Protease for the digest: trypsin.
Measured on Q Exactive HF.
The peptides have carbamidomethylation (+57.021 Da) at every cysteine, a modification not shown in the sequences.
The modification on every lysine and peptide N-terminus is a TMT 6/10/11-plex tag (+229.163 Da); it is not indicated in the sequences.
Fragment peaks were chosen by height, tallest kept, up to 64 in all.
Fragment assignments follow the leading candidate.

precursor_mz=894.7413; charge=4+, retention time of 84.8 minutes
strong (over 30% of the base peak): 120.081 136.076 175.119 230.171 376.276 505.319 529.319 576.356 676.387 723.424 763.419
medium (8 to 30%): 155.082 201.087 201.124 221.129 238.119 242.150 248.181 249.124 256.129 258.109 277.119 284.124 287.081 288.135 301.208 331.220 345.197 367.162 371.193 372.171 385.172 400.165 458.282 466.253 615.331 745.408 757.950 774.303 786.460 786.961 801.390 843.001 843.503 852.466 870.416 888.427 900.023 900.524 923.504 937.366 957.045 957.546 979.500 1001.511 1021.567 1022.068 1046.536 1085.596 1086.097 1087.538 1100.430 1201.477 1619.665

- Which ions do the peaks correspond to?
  {"376.28": "y1+ +K", "505.32": "y2+ +E", "576.36": "y3+ +A", "723.42": "y4+ +F", "852.47": "y5+ +E", "923.50": "y6+ +A", "301.21": "b1+ +A", "529.32": "b8++", "757.95": "b13++", "786.46": "b14++ +G", "843.00": "b15++ +L", "900.02": "b16++ +N", "957.05": "b17++ +N", "1021.57": "b18++ +E", "1085.60": "b19++ +Q", "371.19": "int EQL", "120.08": "immonium F", "136.08": "immonium Y", "230.17": "cleaved tag", "786.96": "b14++ isotope", "843.50": "b15++ isotope", "900.52": "b16++ isotope", "957.55": "b17++ isotope", "1022.07": "b18++ isotope", "1086.10": "b19++ isotope"}

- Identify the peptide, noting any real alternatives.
  AIAYGVRPVVGTTGLNNEQLQELAEFAEK (high)
Another precursor seems to contribute: QAGEGESIFGTVTNGDVAEAIQVATTQEVDRR (4+), giving y1+ 175.12, y2+ 331.22, b4+ 615.33, b6+ 801.39, b7+ 888.43, b8+ 1001.51